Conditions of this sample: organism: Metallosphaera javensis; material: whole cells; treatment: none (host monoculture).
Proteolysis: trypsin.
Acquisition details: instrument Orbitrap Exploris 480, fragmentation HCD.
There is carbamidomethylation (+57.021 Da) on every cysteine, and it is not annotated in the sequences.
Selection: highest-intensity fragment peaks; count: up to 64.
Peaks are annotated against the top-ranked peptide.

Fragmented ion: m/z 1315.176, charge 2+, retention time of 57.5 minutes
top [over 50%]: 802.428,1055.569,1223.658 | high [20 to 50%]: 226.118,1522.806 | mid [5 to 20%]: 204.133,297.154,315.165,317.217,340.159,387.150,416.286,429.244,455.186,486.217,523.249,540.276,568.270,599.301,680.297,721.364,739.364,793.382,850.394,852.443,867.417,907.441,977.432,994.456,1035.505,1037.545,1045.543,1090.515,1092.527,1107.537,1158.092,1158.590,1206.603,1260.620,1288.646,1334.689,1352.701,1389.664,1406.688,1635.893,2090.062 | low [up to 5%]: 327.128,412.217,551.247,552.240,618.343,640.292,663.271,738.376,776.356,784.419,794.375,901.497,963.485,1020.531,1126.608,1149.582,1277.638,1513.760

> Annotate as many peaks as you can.
y8: 802.428
y11: 1055.569
y13: 1223.658
int PQ: 226.118
y16: 1522.806
y2: 204.133
y14: 1352.701
int PDNQI: 568.270
y23++ isotope: 1158.590
b5: 540.276
int PSSDV: 486.217
y3: 317.217
int QPDN: 455.186
int PSSDVI: 599.301
b3: 315.165
b9: 994.456
b10: 1107.537
y17: 1635.893
b12-NH3: 1260.620
y14-H2O: 1334.689
y23++: 1158.092
y21: 2090.062
b13: 1406.688
int PQPDNQ: 680.297
int PSSD: 387.150
b9-NH3: 977.432
b10-NH3: 1090.515
int NPQ: 340.159
y4: 416.286
b13-NH3: 1389.664
b3-H2O: 297.154
b5-NH3: 523.249
y21++: 1045.543
y24-NH3++: 1206.603
y12: 1126.608
y8-H2O: 784.419
int PQPDN: 552.240
y6: 618.343
b12: 1277.638
int PDN: 327.128
y23-NH3++: 1149.582
y9: 901.497
b4: 412.217

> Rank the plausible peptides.
ISNPQPDNQIGLEPAPGVPSSDVIGK
Confidence: secure, 99%

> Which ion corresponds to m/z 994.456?
The identity of the m/z 994.456 peak is b9: the first 9 residues (ISNPQPDNQ), charge 1+.

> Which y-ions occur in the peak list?
y2, y3, y4, y6, y8, y9, y11, y12, y13, y14, y16, y17, y21 and y23.

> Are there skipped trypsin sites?
None present.